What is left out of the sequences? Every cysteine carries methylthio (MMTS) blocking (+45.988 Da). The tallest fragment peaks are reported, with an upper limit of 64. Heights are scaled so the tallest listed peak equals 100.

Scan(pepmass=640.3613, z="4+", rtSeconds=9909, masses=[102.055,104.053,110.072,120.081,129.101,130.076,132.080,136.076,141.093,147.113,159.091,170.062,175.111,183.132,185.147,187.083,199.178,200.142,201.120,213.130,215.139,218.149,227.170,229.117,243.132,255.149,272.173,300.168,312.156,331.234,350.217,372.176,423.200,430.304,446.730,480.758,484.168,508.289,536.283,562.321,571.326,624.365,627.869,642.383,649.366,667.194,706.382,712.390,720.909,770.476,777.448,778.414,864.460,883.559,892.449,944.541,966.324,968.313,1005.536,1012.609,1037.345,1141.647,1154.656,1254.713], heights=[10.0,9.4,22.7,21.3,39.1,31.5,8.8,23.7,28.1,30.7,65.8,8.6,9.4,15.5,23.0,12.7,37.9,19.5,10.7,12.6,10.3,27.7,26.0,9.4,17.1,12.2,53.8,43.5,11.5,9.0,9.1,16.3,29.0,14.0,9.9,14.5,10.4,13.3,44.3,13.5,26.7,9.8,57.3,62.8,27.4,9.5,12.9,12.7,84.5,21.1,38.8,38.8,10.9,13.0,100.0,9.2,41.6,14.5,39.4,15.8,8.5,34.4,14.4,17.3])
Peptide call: ADVHLLENILWLEELKPDVLAK
Posterior probability: 99%
Calculated monoisotopic mass: 2557.4156 Da; Precursor error: +0.2 ppm; Matched intensity: 70%; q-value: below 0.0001; Order not fixed by the main ion series: A1-H4, P17-D18
Assigned peaks:
m/z 147.113: y1
m/z 218.149: y2
m/z 331.234: y3
m/z 430.304: y4
m/z 642.383: y6
m/z 770.476: y7
m/z 883.559: y8
m/z 1012.609: y9
m/z 1141.647: y10
m/z 571.326: y10(2+)
m/z 627.869: y11(2+)
m/z 720.909: y12(2+)
m/z 777.448: y13(2+)
m/z 423.200: b4
m/z 536.283: b5
m/z 649.366: b6
m/z 778.414: b7
m/z 892.449: b8
m/z 446.730: b8(2+)
m/z 1005.536: b9
m/z 129.101: y1-18
m/z 201.120: y2-17
m/z 624.365: y6-18
m/z 562.321: y10-18(2+)
m/z 712.390: y12-17(2+)
m/z 508.289: a5
m/z 864.460: a8
m/z 215.139: internal-LE-28
m/z 243.132: internal-LE
m/z 272.173: internal-LW-28
m/z 300.168: internal-LW
m/z 312.156: internal-PDV
m/z 350.217: internal-VHL
m/z 372.176: internal-LEE
m/z 102.055: E immonium
m/z 110.072: H immonium
m/z 159.091: W immonium

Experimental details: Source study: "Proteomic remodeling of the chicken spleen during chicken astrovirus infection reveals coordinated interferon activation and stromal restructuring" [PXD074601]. Sample source (organism): Gallus gallus. Recorded for this sample: strain: specific-pathogen-free White Leghorn; material: spleen; time: 4 days post-infection. Proteolytic enzyme: trypsin. Measured on Q Exactive.